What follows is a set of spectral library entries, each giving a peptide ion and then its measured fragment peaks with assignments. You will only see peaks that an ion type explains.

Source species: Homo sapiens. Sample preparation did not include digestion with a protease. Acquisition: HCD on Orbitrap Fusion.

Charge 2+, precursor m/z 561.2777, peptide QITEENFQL
84.045   28 imm E-18 | 86.097   100 imm L/I | 101.071   21 a(1) | 102.055   11 imm E | 120.081   98 imm F
132.103   27 y(1) | 187.145   13 internal IT-28 | 197.130   19 internal IT-18 | 213.089   6 internal TE-18 | 214.156   12 a(2)
215.141   9 internal IT | 231.099   10 internal TE | 242.152   24 b(2) | 243.136   14 y(2)-17 | 260.162   13 y(2)
276.137   10 internal FQ | 326.174   7 b(3)-17 | 454.234   6 b(4)-18 | 552.773   8 p-17(2+) | 583.278   7 b(5)-18
601.287   8 b(5) | 697.321   13 b(6)-18 | 715.331   33 b(6) | 845.376   12 b(7)-17 | 862.402   16 b(7)
990.465   10 b(8)
Certainty: 0.99

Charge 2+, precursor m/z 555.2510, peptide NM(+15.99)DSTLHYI
86.096   36 imm L/I | 87.055   10 a(1) | 88.039   11 imm D | 110.071   100 imm H | 132.102   7 y(1)
136.076   95 imm Y | 198.088   12 b(2)-64 | 245.059   9 b(2)-17 | 251.151   10 internal LH | 262.086   29 b(2)
273.135   11 internal HY-28 | 295.166   23 y(2) | 301.130   15 internal HY | 352.199   7 internal TLH | 377.113   6 b(3)
414.214   5 y(3)-18 | 432.225   30 y(3) | 439.231   9 internal STLH | 489.704   12 b(8)(2+) | 498.230   5 y(8)(2+)
523.252   9 p-64(2+) | 545.309   9 y(4) | 546.246   11 p-18(2+) | 546.740   12 p-17(2+) | 646.357   11 y(5)
733.388   26 y(6) | 815.335   9 b(7) | 848.415   48 y(7)
Certainty: 0.99